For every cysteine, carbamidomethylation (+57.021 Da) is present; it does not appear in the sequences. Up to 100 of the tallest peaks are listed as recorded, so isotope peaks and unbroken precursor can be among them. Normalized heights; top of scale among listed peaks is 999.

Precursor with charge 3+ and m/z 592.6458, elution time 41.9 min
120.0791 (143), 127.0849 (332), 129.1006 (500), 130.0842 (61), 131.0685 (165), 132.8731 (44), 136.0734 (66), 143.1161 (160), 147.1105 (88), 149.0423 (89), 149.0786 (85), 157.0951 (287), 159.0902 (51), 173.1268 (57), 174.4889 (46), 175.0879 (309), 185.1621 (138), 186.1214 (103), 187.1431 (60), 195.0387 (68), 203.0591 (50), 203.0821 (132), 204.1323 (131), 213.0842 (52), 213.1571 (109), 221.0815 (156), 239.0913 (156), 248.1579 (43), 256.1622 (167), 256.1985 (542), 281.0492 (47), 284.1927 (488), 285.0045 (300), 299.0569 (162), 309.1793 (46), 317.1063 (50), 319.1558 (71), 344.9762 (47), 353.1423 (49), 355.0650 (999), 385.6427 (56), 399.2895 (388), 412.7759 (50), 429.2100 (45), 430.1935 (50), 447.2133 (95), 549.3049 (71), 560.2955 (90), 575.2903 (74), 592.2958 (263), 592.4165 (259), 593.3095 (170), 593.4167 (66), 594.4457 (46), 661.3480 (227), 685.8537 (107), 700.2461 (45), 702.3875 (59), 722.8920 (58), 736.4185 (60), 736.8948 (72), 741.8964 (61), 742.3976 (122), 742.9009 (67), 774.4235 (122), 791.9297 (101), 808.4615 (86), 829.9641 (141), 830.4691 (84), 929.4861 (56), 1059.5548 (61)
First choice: AMETVGKEGVITIQDGK
Confidence in the match: 0.99
Chemical formula: C75H130N20O27S
Calculated mass: 1774.9135 Da
Matched intensity: 21%
Cleavages seen: 10 of 16
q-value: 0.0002
Identified fragments: y1-H2O (129.1006) | a2 (175.0879) | y6 (661.3480) | b2 (203.0821) | y2 (204.1323) | y7 (774.4235) | y2-H2O (186.1214) | y4 (447.2133) | y5 (560.2955) | y1 (147.1105) | y3 (319.1558) | y1-NH3 (130.0842) | y10 (1059.5548) | y14++ (722.8920)

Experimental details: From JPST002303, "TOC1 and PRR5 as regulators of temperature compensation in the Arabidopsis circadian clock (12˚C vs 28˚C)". Species sampled: Arabidopsis thaliana. The protease here was trypsin. Fragmentation: HCD; instrument: Orbitrap Exploris 480.